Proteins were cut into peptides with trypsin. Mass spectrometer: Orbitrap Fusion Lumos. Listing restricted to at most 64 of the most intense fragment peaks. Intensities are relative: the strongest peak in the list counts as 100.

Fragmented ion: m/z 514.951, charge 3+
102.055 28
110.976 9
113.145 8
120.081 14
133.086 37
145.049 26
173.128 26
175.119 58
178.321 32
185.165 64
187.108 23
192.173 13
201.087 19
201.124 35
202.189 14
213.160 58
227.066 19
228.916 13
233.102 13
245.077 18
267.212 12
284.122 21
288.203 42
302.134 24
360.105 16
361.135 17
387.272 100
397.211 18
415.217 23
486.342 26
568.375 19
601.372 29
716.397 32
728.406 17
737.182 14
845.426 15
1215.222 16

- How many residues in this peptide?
  It contains 14 residues.

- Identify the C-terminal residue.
  Arginine (R)

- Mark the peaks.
  175.119 y1, 288.203 y2, 387.272 y3, 486.342 y4, 601.372 y5, 716.397 y6, 845.426 y7, 213.160 b2, 185.165 a2, 173.128 internal SL-CO, 201.087 internal AE, 201.124 internal SL, 227.066 internal ED-H2O, 245.077 internal ED, 284.122 internal VDS-H2O, 302.134 internal VDS, 360.105 internal EDD, 415.217 internal LVDS, 102.055 immonium E

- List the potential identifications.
  VLVDSLAEDDVVLR [99%]

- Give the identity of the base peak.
  Ion: y3. m/z: 387.272. Corresponds to the last 3 residues (VLR), charge 1+.

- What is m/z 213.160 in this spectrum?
  Ion: b2. m/z: 213.160. Corresponds to the first 2 residues (VL), charge 1+.

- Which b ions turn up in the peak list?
  b2.

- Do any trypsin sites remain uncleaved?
  Zero.